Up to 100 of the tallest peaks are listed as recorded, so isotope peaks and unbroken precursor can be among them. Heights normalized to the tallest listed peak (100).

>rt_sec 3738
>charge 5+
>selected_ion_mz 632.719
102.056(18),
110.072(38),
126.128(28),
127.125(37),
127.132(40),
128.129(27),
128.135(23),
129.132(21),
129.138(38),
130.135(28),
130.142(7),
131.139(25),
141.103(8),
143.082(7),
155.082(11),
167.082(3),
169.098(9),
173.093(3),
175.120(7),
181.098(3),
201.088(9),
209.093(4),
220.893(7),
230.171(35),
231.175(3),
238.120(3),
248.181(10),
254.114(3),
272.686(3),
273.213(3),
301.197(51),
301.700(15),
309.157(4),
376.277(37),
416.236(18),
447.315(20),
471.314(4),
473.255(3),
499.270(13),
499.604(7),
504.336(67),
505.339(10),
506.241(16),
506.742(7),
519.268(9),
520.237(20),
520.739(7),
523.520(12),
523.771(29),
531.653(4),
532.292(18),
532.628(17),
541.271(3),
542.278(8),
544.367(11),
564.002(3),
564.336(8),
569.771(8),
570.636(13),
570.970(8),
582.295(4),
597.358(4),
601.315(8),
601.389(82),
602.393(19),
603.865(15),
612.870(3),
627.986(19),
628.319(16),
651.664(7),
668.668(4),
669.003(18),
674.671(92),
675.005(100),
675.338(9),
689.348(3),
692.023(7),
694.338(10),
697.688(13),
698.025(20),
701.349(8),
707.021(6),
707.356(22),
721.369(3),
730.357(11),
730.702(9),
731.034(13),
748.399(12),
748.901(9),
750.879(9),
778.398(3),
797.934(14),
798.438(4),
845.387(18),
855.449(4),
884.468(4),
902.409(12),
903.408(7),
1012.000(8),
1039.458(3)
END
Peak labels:
601.389  y4+
504.336  y3+
301.197  y4++
127.132  tag reporter
129.138  tag reporter
376.277  y1+
127.125  tag reporter
230.171  tag ion
126.128  tag reporter
130.135  tag reporter
128.129  tag reporter
131.139  tag reporter
128.135  tag reporter
129.132  tag reporter
447.315  y2+
602.393  y4+ 13C
102.056  imm E
301.700  y4++ 13C
499.270  y10+++
748.399  y10++
505.339  y3+ 13C
748.901  y10++ 13C
130.142  tag reporter
499.604  y10+++ 13C
473.255  b2+
231.175  tag ion 13C
Best match: [+229.1629]-NEY[+79.9663]QGGAFVEIFS[+79.9663]AQGK[+229.1629]NPGAK[+229.1629], 0.90
Mods: a TMT 6/10/11-plex tag on the N-terminus, phosphorylation on Y3, phosphorylation on S13, a TMT 6/10/11-plex tag on K17 and a TMT 6/10/11-plex tag on K22; Calculated monoisotopic mass: 3158.5448 Da; Share of listed intensity explained: 44%; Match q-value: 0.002; Protein match: Protein CFAP20DC (Cfap20dc, Q6P2K3); Observed mass: 3158.559 Da; Residues whose order the peaks leave open: N1-E2, Y3-F12, S13-N18

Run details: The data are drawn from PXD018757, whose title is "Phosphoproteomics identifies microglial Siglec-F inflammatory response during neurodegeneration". The sample analysed here came from Mus musculus. Experimental condition: method: TMT labelled, phosphopeptide enrichment, LC-MS/MS. The enzyme used for digestion was trypsin. How were the ions fragmented? By HCD.